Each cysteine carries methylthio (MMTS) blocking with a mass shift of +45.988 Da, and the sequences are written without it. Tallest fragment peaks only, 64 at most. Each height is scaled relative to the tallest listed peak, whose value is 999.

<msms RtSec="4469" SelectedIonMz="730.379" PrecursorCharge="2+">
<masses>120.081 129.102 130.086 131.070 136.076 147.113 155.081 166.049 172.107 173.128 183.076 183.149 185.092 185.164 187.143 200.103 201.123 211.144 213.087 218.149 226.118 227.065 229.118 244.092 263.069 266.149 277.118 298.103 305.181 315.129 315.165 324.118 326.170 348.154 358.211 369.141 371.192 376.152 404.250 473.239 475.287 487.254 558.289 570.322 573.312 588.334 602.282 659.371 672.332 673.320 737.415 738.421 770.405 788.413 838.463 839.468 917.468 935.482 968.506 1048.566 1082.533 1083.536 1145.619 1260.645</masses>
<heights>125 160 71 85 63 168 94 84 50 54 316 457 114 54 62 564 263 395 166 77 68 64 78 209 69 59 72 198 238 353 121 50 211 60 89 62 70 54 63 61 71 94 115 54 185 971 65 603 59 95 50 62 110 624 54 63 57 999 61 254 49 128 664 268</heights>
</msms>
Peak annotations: 120.081 is imm(F), 129.102 is y1-H2O, 130.086 is y1-NH3, 147.113 is y1, 172.107 is a2, 183.076 is b2-NH3, 183.149 is PL-CO internal, 185.092 is PS internal, 200.103 is b2, 201.123 is y2-NH3, 211.144 is PL internal, 213.087 is DP internal, 218.149 is y2, 244.092 is QD internal, 277.118 is FE internal, 298.103 is b3-NH3, 305.181 is y3, 315.129 is b3, 326.170 is DPL internal, 348.154 is FEA internal, 358.211 is PLF internal, 371.192 is PSVS internal, 404.250 is y4, 473.239 is DPLF internal, 487.254 is PLFE internal, 558.289 is PLFEA internal, 570.322 is y6-H2O, 573.312 is y11++, 588.334 is y6, 659.371 is y7, 672.332 is b6, 770.405 is y8-H2O, 788.413 is y8, 917.468 is y9-H2O, 935.482 is y9, 1048.566 is y10, 1145.619 is y11, 1260.645 is y12
Putative IDs:
  AQDPLFEAPSVSAK	probable
Explained intensity: 84%
Bonds covered: 11 of 13
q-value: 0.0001
Residues the ladder does not order: A1-Q2, P9-S10
Another precursor seems to contribute: DLM[Oxidation]DETYVNTLK/2 at m/z 729.34, with 229.118 is b2, 376.152 is b3, 475.287 is y4, 737.415 is y6, 838.463 is y7, 1082.533 is y9

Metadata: This sample is of Marchantia polymorpha origin. Proteolysis was carried out with trypsin. How were the spectra acquired? On Orbitrap Exploris 480, using HCD.